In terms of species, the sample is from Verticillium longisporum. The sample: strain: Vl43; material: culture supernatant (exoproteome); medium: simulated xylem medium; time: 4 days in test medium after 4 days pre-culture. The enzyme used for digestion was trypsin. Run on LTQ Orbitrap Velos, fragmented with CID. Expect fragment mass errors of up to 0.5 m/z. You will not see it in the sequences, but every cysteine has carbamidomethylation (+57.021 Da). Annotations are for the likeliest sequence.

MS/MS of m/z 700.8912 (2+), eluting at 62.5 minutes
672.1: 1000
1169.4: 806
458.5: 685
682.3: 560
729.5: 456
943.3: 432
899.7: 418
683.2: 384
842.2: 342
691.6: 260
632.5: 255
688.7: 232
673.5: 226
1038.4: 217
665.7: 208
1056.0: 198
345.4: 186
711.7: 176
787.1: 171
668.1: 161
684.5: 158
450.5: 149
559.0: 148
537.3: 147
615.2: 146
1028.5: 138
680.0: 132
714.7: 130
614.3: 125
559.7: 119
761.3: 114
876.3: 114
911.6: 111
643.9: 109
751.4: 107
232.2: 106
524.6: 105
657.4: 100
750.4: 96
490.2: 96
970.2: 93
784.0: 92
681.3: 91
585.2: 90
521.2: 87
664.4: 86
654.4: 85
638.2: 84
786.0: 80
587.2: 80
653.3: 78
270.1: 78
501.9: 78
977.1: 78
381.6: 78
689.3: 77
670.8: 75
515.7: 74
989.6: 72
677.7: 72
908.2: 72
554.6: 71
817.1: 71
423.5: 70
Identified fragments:
m/z 232.2: y2 or a3
m/z 501.9: b5
m/z 559.0: b6 or y5
m/z 672.1: b7 or y6
m/z 691.6: p-H2O++
m/z 729.5: y7
m/z 842.2: y8 or b9
m/z 899.7: y9
m/z 943.3: b10
m/z 1028.5: y10
m/z 1038.4: b11-H2O
m/z 1169.4: b12
Best match: [+27.9949]-GSSLEGIGLTILGR - 0.90
Modified residues: formylation on the N-terminus
Formula: C60H105N17O21
Theoretical neutral mass: 1399.7671 Da
Explained intensity: 38%
Cleavages seen: 5 of 13
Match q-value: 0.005
Measured neutral mass: 1399.768 Da